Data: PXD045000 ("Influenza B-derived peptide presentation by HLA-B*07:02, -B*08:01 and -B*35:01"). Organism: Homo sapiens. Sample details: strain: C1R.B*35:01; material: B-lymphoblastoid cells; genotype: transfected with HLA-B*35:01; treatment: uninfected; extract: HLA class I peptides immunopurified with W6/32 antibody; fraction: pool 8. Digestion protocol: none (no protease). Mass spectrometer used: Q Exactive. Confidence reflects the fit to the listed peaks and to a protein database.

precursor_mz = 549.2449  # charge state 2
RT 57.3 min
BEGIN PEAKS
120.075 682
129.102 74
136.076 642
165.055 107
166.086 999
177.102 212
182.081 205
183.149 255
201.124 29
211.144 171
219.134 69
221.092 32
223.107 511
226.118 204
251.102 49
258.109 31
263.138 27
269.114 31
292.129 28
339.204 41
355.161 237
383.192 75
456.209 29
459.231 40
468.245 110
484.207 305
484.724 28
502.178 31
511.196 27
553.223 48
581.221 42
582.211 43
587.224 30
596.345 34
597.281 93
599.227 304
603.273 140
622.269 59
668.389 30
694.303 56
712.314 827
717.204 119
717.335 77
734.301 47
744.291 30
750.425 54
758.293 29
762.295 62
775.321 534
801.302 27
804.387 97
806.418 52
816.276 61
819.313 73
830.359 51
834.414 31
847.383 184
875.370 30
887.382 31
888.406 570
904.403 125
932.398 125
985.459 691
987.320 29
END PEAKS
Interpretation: LPQEEDYGF [near certain, 99%]
Calculated mass: 1096.4713 Da | Explained intensity: 50% | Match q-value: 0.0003 | Protein: Phosphatidylinositol 3,4,5-trisphosphate-dependent Rac exchanger 1 protein (PREX1, Q8TCU6) | Protein's organism: Homo sapiens
Explained peaks: 166.09 (y1); 223.11 (y2); 211.14 (b2); 339.20 (b3); 468.25 (b4); 597.28 (b5); 712.31 (b6); 875.37 (b7); 932.40 (b8); 694.30 (b6-H2O); 183.15 (a2); 847.38 (a7); 904.40 (a8); 355.16 (int(PQE)); 484.21 (int(PQEE)); 502.18 (int(QEED)); 599.23 (int(PQEED)); 762.30 (int(PQEEDY)); 136.08 (immonium Y)